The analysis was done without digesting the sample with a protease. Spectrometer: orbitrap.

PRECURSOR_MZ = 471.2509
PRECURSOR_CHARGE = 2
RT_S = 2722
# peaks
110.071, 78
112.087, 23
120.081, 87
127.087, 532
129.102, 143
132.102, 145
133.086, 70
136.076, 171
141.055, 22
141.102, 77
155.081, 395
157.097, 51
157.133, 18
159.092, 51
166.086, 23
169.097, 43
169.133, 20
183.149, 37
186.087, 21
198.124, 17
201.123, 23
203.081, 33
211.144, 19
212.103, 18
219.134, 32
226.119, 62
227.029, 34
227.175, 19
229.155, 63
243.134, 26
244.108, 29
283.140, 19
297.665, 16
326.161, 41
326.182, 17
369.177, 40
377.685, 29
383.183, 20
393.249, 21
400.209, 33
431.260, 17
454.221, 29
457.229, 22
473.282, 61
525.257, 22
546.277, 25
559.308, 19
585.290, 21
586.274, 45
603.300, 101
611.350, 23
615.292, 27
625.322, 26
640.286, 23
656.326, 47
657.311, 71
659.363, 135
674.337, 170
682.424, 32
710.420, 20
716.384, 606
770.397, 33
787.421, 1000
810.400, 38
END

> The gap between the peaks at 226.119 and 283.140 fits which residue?
Here the gap is 57.021, a match for glycine (G) with its residue mass of 57.021.

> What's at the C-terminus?
L/I = leucine or isoleucine.

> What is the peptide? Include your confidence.
GPAGWRANL (confident)

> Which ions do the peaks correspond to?
132.102 → y1 +L
473.282 → y4 +RAN
659.363 → y5 +W
716.384 → y6 +G
787.421 → y7 +A
155.081 → b2 +GP
226.119 → b3 +A
283.140 → b4 +G
625.322 → b6 +WR
810.400 → b8 +AN
770.397 → y7-17
127.087 → a2
198.124 → a3
141.102 → int(PA-28)
169.097 → int(PA)
186.087 → int(AN)
244.108 → int(GW)
400.209 → int(GWR)
112.087 → imm R-17
159.092 → imm W

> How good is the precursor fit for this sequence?
Theoretical m/z 471.2512; mass error -0.7 ppm.

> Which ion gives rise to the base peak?
Identity of m/z 787.421: y7 - the last 7 residues (AGWRANL), charge 1+.

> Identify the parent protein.
MICAL-like protein 2 (MICALL2, Q8IY33), residues 583 to 591.